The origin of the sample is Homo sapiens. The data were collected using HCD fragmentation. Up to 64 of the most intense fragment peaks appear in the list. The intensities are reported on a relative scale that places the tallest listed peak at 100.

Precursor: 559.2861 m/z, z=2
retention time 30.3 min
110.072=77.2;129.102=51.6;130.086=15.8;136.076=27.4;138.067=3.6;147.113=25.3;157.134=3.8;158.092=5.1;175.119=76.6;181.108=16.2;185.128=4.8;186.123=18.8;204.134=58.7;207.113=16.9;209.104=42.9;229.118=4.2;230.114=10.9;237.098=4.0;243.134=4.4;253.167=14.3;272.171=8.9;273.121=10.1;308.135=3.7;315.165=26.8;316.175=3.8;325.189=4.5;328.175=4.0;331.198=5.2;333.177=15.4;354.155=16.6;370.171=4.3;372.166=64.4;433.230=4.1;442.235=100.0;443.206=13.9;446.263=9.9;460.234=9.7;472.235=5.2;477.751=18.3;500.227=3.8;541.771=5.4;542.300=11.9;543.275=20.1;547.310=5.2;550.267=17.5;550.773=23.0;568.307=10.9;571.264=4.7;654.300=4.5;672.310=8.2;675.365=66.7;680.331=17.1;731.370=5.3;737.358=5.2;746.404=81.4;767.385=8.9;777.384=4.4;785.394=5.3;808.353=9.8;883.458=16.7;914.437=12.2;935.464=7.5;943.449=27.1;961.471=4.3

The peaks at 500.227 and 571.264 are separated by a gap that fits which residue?
The gap comes to 71.037. The residue that fits is alanine (A), residue mass 71.037.

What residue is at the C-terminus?
K, that is, lysine.

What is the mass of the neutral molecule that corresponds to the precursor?
Take the m/z, subtract 1.00728, multiply what remains by 2, and you get 1116.558 Da.

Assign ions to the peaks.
{"Imm-H": 110.072, "y1-H2O": 129.102, "y1-NH3": 130.086, "Imm-Y": 136.076, "y1": 147.113, "int AH-CO": 181.108, "y2-H2O": 186.123, "y2": 204.134, "a2": 207.113, "int AH": 209.104, "int GAT": 230.114, "int LE": 243.134, "y3-H2O": 315.165, "y3": 333.177, "b3-H2O": 354.155, "b3": 372.166, "y9-H2O++": 433.230, "y9++": 442.235, "b4": 443.206, "y4": 446.263, "y10++": 477.751, "b5": 500.227, "y5": 547.310, "precursor-NH3++": 550.773, "b6": 571.264, "b7-H2O": 654.300, "b7": 672.310, "y7": 675.365, "y8": 746.404, "b8-H2O": 767.385, "b8": 785.394, "y9": 883.458, "b9": 914.437}

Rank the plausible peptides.
YAHAGATLEGK (very strong, 99%)

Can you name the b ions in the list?
b3, b4, b5, b6, b7, b8 and b9.

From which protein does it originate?
Kelch-like protein 22 (KLHL22, Q53GT1), residues 437 to 447.

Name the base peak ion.
The signal at m/z 442.235 is annotated y9++: the last 9 residues (HAGATLEGK), charge 2+.